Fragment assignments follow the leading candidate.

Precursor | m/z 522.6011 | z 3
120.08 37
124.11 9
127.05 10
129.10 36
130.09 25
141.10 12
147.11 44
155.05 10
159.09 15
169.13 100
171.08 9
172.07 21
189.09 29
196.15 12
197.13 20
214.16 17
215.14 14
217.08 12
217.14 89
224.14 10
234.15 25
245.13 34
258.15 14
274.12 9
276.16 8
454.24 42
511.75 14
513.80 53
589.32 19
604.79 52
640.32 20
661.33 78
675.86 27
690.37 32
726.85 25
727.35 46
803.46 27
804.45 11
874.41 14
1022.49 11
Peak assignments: 129.10 -> y1-H2O, 130.09 -> y1-NH3, 147.11 -> y1, 171.08 -> int(TS-H2O), 189.09 -> int(TS), 217.08 -> int(DT), 217.14 -> a2, 234.15 -> y2, 245.13 -> b2, 454.24 -> y8++, 511.75 -> y9++, 604.79 -> y10++, 661.33 -> y11++, 726.85 -> y12++, 1022.49 -> y9
Possible sequences:
1. LMIWDTRSNNTSK, 0.99
Mods: none
Matched intensity: 48%
Bonds covered: 7 of 12
Precursor neutral mass: 1564.781 Da

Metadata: Source species: Homo sapiens. Sample details: method: Q Exactive, LC-MS/MS. The protein sample was treated with trypsin for digestion. MS2 fragmentation method: HCD.